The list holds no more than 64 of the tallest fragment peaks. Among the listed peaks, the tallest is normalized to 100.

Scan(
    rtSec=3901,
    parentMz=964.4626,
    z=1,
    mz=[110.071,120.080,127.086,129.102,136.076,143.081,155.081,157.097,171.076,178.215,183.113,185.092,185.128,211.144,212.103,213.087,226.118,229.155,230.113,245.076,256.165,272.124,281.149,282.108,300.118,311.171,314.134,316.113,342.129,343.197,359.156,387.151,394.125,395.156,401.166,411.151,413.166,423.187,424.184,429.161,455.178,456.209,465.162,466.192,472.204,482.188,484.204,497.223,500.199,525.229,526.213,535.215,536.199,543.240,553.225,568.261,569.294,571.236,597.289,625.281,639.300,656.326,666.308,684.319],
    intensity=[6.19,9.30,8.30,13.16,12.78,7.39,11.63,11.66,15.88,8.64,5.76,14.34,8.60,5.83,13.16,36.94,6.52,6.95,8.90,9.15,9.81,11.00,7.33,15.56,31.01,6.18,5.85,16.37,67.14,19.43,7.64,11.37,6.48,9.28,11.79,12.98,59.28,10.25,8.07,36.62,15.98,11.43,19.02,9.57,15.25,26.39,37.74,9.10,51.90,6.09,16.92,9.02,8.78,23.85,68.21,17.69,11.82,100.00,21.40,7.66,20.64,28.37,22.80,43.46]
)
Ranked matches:
  SPDEAALVY, almost certain
Elemental formula: C43H65N9O16 | Calculated mass: 963.4549 Da | Error: +0.4 ppm | Share of listed intensity explained: 63% | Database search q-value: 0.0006 | Precursor neutral mass: 963.455 Da | Stretches of unproven order: S1-P2, V8-Y9
Matched peaks:
136.08  Y immonium
157.10  a2
185.09  b2
256.17  AAL internal
272.12  a3
281.15  y2
300.12  b3
316.11  DEA internal
342.13  PDE internal
387.15  DEAA internal
401.17  a4
411.15  b4-18
413.17  PDEA internal
429.16  b4
472.20  a5
482.19  b5-18
484.20  PDEAA internal
500.20  b5
543.24  a6
553.23  b6-18
571.24  b6
597.29  PDEAAL internal
656.33  a7
666.31  b7-18
684.32  b7

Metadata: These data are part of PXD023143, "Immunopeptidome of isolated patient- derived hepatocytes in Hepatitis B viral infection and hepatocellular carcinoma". In terms of species, the sample is from Homo sapiens. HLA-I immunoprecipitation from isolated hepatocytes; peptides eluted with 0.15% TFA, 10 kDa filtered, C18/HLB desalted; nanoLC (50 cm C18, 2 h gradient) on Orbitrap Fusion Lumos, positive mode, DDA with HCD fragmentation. Sample details: extract: HLA-I bound peptides (immunoprecipitation). The spectra come from peptides that were not subjected to protease digestion. Fragmentation was carried out by HCD, with Orbitrap Fusion Lumos as the instrument.